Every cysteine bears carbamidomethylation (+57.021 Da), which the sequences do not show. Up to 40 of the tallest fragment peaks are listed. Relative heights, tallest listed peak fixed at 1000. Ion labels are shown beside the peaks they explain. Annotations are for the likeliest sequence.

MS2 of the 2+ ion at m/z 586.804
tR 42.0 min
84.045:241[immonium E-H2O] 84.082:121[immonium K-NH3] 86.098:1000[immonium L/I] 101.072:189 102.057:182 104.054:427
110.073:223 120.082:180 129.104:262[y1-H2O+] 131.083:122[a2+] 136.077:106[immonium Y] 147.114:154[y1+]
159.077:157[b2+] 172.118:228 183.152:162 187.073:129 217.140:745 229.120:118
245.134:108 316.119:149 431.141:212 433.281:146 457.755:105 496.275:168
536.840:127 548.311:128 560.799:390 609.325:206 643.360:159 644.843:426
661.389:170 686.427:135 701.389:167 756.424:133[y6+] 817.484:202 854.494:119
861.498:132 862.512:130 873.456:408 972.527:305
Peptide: GTEELYGYLK
P(correct): 30%

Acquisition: The biological source of the sample is Homo sapiens. Experimental condition: strain: HK-2; material: cells; treatment: sodium oxalate. Peptides were generated by digestion with trypsin. Data were collected with HCD fragmentation on Q Exactive.